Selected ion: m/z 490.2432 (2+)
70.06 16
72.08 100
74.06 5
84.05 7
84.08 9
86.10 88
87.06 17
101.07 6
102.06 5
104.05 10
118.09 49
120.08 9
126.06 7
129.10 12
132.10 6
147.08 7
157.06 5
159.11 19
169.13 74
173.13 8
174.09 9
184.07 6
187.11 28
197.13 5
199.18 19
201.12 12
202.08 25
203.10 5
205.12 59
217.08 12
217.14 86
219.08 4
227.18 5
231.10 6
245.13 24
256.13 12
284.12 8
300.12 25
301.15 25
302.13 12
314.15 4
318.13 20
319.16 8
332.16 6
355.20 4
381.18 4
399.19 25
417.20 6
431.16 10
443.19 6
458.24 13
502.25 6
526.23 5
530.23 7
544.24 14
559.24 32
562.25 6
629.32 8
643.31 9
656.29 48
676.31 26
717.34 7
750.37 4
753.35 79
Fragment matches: y1 at 118.09, y2 at 205.12, y3 at 319.16, b2 at 245.13, b3 at 332.16, b5 at 562.25, y2-H2O at 187.11, y3-H2O at 301.15, y3-NH3 at 302.13, y5-NH3 at 502.25, y7-H2O at 717.34, b3-H2O at 314.15, b4-H2O at 443.19, b5-H2O at 544.24, b6-H2O at 643.31, a2 at 217.14, int TV-CO at 173.13, int NS-CO at 174.09, int NS-H2O at 184.07, int TV at 201.12, int NS at 202.08, int ET-CO at 203.10, int SE at 217.08, int MS at 219.08, int ET at 231.10, int SET-H2O at 300.12, int SET at 318.13, int SETV at 417.20, V immonium at 72.08, T immonium at 74.06, E-H2O immonium at 84.05, L/I immonium at 86.10, N immonium at 87.06, E immonium at 102.06, M immonium at 104.05
Top candidate: LMSETVNSV [0.99]
Matched intensity: 60%
Bond coverage: 6 of 8
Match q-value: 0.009

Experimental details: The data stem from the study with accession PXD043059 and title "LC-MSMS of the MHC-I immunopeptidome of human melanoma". The sample under study is from Homo sapiens. Conditions of this sample: extract: MHC class I immunoprecipitated peptides. Data were acquired on peptides that had not been treated with a protease. Measurements were performed with orbitrap as the instrument.